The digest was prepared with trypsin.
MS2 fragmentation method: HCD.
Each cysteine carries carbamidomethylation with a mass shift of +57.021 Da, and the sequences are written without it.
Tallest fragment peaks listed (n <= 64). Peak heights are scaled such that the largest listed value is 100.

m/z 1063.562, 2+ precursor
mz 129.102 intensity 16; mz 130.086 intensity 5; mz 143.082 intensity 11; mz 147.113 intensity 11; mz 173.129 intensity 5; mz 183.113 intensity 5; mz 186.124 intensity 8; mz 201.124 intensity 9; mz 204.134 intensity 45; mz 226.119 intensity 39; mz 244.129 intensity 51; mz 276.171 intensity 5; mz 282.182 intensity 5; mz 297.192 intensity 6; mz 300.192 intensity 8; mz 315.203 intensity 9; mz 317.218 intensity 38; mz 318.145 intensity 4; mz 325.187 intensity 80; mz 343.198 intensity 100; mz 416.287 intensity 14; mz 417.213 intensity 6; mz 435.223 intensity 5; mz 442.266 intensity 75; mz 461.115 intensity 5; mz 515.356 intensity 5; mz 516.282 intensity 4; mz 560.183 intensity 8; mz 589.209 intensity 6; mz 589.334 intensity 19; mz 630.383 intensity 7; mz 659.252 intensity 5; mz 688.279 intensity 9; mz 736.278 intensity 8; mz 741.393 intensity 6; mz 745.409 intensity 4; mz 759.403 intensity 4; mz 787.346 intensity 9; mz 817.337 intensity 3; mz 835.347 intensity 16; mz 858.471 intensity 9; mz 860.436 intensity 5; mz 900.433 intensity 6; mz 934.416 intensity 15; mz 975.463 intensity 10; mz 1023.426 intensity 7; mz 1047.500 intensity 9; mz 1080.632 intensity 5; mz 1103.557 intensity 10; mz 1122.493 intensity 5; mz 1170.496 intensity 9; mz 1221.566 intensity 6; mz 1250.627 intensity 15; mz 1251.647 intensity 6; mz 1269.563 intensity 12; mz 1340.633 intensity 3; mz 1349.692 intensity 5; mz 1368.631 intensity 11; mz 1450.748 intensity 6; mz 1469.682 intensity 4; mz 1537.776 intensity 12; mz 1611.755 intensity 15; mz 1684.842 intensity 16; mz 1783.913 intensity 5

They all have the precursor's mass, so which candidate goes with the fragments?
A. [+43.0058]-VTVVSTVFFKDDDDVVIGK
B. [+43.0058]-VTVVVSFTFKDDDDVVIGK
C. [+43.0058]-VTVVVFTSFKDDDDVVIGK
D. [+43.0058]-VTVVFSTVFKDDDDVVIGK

Answer: D, [+43.0058]-VTVVFSTVFKDDDDVVIGK. Ion matches (b and y): 18 for A, 18 for B, 18 for C and 22 for D.

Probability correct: 99%
Annotation: 129.10 = y1-H2O+; 130.09 = y1-NH3+; 143.08 = b1+; 147.11 = y1+; 173.13 = int. TV-CO; 183.11 = int. TV-H2O; 186.12 = y2-H2O+; 201.12 = int. TV; 204.13 = y2+; 226.12 = b2-H2O+; 244.13 = b2+; 276.17 = int. FK; 300.19 = y3-NH3+; 315.20 = a3+; 317.22 = y3+; 325.19 = b3-H2O+; 343.20 = b3+; 416.29 = y4+; 435.22 = int. VFST; 442.27 = b4+; 461.12 = int. DDDD; 515.36 = y5+; 589.33 = b5+; 630.38 = y6+; 745.41 = y7+; 759.40 = b7-H2O+; 858.47 = b8-H2O+; 860.44 = y8+; 975.46 = y9+; 1103.56 = y10+; 1250.63 = y11+; 1349.69 = y12+; 1450.75 = y13+; 1537.78 = y14+; 1611.76 = b14+; 1684.84 = y15+; 1783.91 = y16+